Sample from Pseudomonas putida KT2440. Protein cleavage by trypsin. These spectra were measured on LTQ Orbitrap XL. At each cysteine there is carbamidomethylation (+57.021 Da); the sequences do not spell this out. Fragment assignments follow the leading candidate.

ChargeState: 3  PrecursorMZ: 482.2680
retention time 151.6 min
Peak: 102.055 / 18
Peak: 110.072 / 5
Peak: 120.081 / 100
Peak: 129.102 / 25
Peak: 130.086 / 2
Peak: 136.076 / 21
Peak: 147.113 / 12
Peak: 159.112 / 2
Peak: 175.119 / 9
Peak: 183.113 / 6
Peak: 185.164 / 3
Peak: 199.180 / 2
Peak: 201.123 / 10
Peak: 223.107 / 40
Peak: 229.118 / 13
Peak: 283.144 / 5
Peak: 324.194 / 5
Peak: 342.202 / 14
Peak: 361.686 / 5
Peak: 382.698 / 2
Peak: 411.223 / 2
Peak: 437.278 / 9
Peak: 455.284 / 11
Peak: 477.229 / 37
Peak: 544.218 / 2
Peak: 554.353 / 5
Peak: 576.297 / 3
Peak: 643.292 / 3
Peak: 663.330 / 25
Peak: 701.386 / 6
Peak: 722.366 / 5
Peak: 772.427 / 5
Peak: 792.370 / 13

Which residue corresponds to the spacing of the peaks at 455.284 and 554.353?
The interval measures 99.069 and matches valine (V), residue mass 99.068.

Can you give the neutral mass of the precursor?
1443.782 Da, where the mass equals 3 times (m/z − 1.00728).

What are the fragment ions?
{"477.23": "y4", "663.33": "y6", "129.10": "y1-H2O", "102.06": "a1", "342.20": "b3", "792.37": "y7", "229.12": "b2", "147.11": "y1", "455.28": "b4", "201.12": "a2", "437.28": "b4-H2O", "324.19": "b3-H2O", "554.35": "b5", "576.30": "y5", "130.09": "y1-NH3"}

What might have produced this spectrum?
EVLLVVESVSNEK
Confidence: 99%

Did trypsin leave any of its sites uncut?
Count: 0.